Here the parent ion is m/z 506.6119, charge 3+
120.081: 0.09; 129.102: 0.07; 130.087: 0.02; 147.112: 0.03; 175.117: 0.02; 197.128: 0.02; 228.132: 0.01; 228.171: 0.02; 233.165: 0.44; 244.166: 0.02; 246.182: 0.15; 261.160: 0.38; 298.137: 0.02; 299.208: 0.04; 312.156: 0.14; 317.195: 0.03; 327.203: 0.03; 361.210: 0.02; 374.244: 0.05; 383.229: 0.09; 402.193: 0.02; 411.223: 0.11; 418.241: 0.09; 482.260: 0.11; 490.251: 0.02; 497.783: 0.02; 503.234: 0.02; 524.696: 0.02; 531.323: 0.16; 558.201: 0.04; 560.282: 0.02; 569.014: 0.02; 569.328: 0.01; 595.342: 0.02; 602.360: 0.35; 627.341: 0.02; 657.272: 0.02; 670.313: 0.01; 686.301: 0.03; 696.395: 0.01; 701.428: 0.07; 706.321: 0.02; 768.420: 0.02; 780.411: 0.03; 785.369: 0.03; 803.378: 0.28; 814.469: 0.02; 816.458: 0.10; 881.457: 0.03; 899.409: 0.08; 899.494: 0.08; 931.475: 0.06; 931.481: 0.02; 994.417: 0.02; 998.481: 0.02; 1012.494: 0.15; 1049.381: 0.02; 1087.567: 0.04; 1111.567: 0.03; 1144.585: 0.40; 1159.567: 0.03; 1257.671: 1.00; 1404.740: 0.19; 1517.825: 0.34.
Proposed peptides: {"LFLGGVKPSEEDVK": "99%"}
Mods: none
Formula: C69H112N16O22
Stretches of unproven order: G5-V6, S9-E10
Identified fragments: y1 +K 147.112, y2 +V 246.182, y3 +D 361.210, y4 +E 490.251, y6 +SE 706.321, y7 +P 803.378, y7++ 402.193, y8 +K 931.475, y10 +GV 1087.567, y11 +G 1144.585, y12 +L 1257.671, y13 +F 1404.740, b2 +LF 261.160, b3 +L 374.244, y1-H2O 129.102, y1-NH3 130.087, y2-H2O 228.171, y7-H2O 785.369, a2 233.165, precursor 1517.825, int. LGGV 327.203, int. PSEEDV 657.272, immonium F 120.081

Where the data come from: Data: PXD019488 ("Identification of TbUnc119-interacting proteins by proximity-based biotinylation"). Species: Trypanosoma brucei. Recorded for this sample: strain: procyclic form; material: cells; genotype: N-terminal BioID2 fusion of TbUnc119 (3HA-BioID2-TbUnc119), cumate-inducible; treatment: proximity biotinylation bait: TbUnc119; extract: streptavidin affinity-purified biotinylated proteins, on-bead trypsin digest. Enzyme: trypsin. Mass spectrometer used: TripleTOF 5600.